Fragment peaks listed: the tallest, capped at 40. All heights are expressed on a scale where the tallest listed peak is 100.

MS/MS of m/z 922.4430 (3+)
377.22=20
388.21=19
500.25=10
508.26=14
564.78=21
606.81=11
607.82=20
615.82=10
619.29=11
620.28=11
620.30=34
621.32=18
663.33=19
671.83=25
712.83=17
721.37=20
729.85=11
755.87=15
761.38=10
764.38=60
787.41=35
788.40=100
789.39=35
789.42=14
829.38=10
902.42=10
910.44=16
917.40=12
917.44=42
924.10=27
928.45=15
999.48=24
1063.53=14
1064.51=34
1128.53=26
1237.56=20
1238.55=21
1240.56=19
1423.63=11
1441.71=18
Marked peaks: 377.22 -> y3; 500.25 -> b9 2+; 564.78 -> b10 2+; 620.30 -> y5; 621.32 -> b11 2+; 663.33 -> b12-NH3 2+; 671.83 -> b12 2+; 755.87 -> b14-NH3 2+; 764.38 -> b14 2+; 788.40 -> y7; 829.38 -> b7; 910.44 -> b8-H2O; 917.44 -> y8; 928.45 -> b8; 999.48 -> b9; 1064.51 -> y9; 1128.53 -> b10; 1238.55 -> y10; 1423.63 -> y12
Call: AYHEQLSVAEITNAC[Propionamide]FEPAN[Deamidated]QMVK
Match confidence: 0.65
Alternatives: AYHEQLSVAEITNAC[Propionamide]FEPANQ[Deamidated]MVK (confidence 0.30)
Measured neutral mass: 2764.307 Da

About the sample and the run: Species: Homo sapiens. Sample details: material: cerebral cortex; clinical group: chronic traumatic encephalopathy; extract: sarkosyl-insoluble fraction. Digestion was done with trypsin. Instrument | timsTOF Pro.